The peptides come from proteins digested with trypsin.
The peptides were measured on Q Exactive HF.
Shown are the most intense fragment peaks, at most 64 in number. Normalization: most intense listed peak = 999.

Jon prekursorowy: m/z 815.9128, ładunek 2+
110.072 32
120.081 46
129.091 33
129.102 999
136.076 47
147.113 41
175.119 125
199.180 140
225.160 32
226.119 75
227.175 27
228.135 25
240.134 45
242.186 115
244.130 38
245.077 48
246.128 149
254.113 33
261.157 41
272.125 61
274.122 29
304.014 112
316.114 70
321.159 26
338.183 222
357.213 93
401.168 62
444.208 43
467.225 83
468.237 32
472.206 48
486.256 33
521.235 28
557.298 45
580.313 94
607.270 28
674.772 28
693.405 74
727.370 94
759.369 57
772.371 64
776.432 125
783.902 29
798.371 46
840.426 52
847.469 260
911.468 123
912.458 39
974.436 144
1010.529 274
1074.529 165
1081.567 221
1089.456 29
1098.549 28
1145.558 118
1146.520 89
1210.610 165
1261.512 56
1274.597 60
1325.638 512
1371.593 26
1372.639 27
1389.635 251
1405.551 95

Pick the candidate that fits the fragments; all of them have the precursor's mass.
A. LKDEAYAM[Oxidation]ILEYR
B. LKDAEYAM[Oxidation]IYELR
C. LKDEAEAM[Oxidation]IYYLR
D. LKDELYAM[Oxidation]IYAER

A. Matching b and y ions: 15 for A, 12 for B, 10 for C and 9 for D.

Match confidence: 0.99
Fragment annotation:
175.12 → y1
338.18 → y2
467.23 → y3
580.31 → y4
840.43 → y6
911.47 → y7
1074.53 → y8
1145.56 → y9
1274.60 → y10
1389.64 → y11
759.37 → y12^2
242.19 → b2
357.21 → b3
486.26 → b4
557.30 → b5
321.16 → y2-NH3
776.43 → y6-CH4SO
847.47 → y7-CH4SO
1010.53 → y8-CH4SO
1081.57 → y9-CH4SO
1210.61 → y10-CH4SO
1325.64 → y11-CH4SO
727.37 → y12-CH4SO^2
225.16 → b2-NH3
316.11 → internal-DEA
444.21 → internal-KDEA
136.08 → imm. Y